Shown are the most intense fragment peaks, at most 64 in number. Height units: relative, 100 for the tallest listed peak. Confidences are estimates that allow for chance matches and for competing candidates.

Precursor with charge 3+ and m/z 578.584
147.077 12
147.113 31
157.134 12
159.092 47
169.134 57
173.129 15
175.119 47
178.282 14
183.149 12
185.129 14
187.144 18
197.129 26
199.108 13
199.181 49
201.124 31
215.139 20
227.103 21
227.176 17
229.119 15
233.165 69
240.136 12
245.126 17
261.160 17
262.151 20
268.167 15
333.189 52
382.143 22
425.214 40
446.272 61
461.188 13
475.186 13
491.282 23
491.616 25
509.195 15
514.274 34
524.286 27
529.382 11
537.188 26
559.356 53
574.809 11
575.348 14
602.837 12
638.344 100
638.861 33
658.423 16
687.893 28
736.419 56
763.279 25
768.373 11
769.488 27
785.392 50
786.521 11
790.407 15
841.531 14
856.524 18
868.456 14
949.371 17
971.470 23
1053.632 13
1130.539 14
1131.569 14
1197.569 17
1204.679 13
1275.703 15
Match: M[Oxidation]DHHPEWFNVYSR
Posterior probability: 0.85
Mods: oxidation on M1
Molecular formula: C78H104N22O22S
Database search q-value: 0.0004
Identified fragments:
- y(1)+, 175.119
- y(2)+, 262.151
- y(3)+, 425.214
- y(4)+, 524.286
- y(6)+, 785.392
- y(7)+, 971.470
- y(9)+, 1197.569
- b(4)+, 537.188
- b(6)+, 763.279
- b(6)++, 382.143
- b(7)+, 949.371
- b(7)++, 475.186
- y(2)-NH3+, 245.126
- y(6)-NH3+, 768.373
- a(4)+, 509.195
- imm. W, 159.092

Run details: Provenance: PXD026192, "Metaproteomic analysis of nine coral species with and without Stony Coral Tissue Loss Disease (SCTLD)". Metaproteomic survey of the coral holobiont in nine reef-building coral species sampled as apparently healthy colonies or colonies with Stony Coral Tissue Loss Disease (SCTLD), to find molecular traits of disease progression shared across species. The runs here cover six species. The sample: organism: Pseudodiploria strigosa; material: coral nubbin (tissue with skeleton). The proteins were cleaved with trypsin. These spectra were measured on Orbitrap Fusion Lumos.